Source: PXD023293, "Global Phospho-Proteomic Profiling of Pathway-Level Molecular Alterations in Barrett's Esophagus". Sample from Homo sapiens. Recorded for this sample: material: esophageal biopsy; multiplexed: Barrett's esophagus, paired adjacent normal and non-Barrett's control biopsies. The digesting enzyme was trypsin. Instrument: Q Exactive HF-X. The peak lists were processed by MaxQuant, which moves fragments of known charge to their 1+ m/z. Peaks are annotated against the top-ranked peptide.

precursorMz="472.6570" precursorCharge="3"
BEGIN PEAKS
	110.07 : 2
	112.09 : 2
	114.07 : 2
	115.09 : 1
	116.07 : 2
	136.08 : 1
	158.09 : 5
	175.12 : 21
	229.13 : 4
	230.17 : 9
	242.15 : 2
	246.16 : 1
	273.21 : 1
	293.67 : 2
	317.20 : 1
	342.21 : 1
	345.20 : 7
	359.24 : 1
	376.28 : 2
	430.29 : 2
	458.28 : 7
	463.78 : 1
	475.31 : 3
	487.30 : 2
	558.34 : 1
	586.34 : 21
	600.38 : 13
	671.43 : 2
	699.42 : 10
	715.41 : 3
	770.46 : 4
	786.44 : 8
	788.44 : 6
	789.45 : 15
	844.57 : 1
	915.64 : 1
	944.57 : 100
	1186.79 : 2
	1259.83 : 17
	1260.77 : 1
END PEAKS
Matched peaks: {"230.17": "cleaved tag", "317.20": "b1", "376.28": "y1", "430.29": "b2", "844.57": "b4"}
Peptide: [+229.1629]-SLGK[+229.1629]VPK[+229.1629] [65%]; alternatively [+229.1629]-SLGK[+229.1629]PVK[+229.1629] [20%]